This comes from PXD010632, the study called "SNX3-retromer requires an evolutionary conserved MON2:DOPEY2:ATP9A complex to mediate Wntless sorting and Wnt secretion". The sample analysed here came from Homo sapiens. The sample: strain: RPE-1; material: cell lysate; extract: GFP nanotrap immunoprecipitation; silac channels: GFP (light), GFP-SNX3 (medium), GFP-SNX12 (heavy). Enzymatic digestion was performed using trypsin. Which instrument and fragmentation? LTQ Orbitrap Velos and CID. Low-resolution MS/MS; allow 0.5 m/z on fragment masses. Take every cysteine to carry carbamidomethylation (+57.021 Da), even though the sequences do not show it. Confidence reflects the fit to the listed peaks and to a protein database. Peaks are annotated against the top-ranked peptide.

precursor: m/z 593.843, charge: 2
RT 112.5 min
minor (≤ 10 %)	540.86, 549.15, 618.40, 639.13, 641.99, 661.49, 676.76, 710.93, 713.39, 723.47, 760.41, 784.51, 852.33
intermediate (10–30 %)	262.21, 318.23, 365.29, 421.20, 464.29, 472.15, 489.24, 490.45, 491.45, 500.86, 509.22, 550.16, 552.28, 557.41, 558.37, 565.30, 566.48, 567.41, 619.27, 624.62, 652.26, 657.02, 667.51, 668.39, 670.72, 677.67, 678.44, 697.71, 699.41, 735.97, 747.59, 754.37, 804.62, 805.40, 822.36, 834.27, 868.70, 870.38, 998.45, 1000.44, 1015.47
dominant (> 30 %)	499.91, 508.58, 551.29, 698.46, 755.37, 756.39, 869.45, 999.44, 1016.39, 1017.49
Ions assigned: b3 318.23, y3 365.29, y4 464.29, b5-17 472.15, b5 489.24, y9^2+ 508.58, y5 551.29, y5 isotope 552.28, y10^2+ 565.30, b6-17 619.27, y6 698.46, y6 isotope 699.41, b7 723.47, y7 755.37, y7 isotope 756.39, b8-17 805.40, b8 822.36, y8 869.45, y8 isotope 870.38, y9 1016.39, y9 isotope 1017.49
Candidate: GIFNGFSVTLK(+4.03) - 99%
Mods: a SILAC label on K11 | Elemental formula: C56H83[2H]4N13O15 | Calculated mass: 1185.6696 Da | Share of listed intensity explained: 48% | Backbone bonds with an ion: 8 of 10 | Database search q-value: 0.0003 | Organism: Homo sapiens | Precursor neutral mass: 1185.671 Da | Residues the ladder does not order: T9-K11